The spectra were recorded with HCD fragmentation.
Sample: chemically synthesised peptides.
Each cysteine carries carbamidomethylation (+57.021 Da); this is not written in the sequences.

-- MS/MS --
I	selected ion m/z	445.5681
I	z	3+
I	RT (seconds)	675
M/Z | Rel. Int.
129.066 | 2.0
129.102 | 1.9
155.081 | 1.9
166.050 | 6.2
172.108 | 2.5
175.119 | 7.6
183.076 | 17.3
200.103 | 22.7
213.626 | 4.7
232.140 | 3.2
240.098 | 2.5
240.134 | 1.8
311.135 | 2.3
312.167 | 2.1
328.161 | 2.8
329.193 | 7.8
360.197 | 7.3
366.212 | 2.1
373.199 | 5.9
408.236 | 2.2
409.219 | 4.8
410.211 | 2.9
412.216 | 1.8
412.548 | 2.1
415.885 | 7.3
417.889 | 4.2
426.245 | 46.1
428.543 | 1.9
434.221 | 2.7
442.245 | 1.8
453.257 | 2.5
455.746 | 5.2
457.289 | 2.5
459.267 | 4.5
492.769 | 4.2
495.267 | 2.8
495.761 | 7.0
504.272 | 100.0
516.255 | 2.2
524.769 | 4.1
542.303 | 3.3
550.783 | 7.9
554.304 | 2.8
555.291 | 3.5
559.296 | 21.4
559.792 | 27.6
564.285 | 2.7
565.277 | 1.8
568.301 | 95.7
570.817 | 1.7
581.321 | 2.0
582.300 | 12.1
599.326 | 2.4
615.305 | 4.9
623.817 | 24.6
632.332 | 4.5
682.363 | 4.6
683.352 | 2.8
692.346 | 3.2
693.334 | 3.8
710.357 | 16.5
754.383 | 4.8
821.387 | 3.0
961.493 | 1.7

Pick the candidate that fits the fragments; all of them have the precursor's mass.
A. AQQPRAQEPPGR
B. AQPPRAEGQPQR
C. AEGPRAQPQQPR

The answer is A, AQQPRAQEPPGR.

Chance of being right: 99%
Labelled peaks:
  175.119 y_1 +R
  232.140 y_2 +G
  329.193 y_3 +P
  426.245 y_4 +P
  213.626 y_4++
  555.291 y_5 +E
  683.352 y_6 +Q
  754.383 y_7 +A
  455.746 y_8++ +R
  504.272 y_9++ +P
  568.301 y_10++ +Q
  632.332 y_11++ +Q
  200.103 b_2 +AQ
  328.161 b_3 +Q
  312.167 y_3-NH3
  408.236 y_4-H2O
  409.219 y_4-NH3
  495.267 y_9-H2O++
  495.761 y_9-NH3++
  559.296 y_10-H2O++
  559.792 y_10-NH3++
  623.817 y_11-NH3++
  183.076 b_2-NH3
  311.135 b_3-NH3
  564.285 b_5-NH3
  172.108 a_2
  155.081 int. PG
  453.257 int. QPRA
  582.300 int. PRAQE